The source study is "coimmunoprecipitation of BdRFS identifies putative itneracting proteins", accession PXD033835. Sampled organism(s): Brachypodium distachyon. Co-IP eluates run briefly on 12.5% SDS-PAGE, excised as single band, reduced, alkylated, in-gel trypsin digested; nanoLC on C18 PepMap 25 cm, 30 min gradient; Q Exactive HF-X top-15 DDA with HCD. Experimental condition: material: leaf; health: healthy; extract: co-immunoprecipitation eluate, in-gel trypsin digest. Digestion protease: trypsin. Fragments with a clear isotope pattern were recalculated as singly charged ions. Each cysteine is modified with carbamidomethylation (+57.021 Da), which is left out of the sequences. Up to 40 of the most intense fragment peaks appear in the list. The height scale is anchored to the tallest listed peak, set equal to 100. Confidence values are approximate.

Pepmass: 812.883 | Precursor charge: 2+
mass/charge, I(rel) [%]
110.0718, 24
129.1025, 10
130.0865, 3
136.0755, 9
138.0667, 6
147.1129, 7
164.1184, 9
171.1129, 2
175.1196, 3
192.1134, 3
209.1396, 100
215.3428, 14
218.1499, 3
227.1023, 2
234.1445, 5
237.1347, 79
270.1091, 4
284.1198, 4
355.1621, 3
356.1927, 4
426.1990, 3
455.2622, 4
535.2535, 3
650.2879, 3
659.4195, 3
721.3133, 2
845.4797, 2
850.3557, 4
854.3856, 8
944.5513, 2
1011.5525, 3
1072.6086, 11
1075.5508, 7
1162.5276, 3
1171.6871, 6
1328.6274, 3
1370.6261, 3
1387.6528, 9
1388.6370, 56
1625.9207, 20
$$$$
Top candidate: HVPEGAALEADWN[Deamidated]SK
Est. probability: 95%
Also possible: none
Elemental formula: C71H105N19O25
Calculated mass: 1623.7529 Da
Explained intensity: 69%
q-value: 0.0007
Protein match: transketolase (LOC100837200, I1H1V5)
Protein positions: 377-391
Measured neutral mass: 1623.751 Da
Stretches of unproven order: H1-V2, P3-E4, G5-L8, W12-N13
Labelled peaks: 110.0718 = H immonium, 129.1025 = y1-H2O, 130.0865 = y1-NH3, 147.1129 = y1, 209.1396 = a2, 227.1023 = internal PE, 234.1445 = y2, 237.1347 = b2, 355.1621 = internal PEGA, 426.1990 = internal PEGAA, 535.2535 = y4, 650.2879 = y5, 721.3133 = y6, 850.3557 = y7, 1162.5276 = y11, 1370.6261 = y13-H2O, 1388.6370 = y13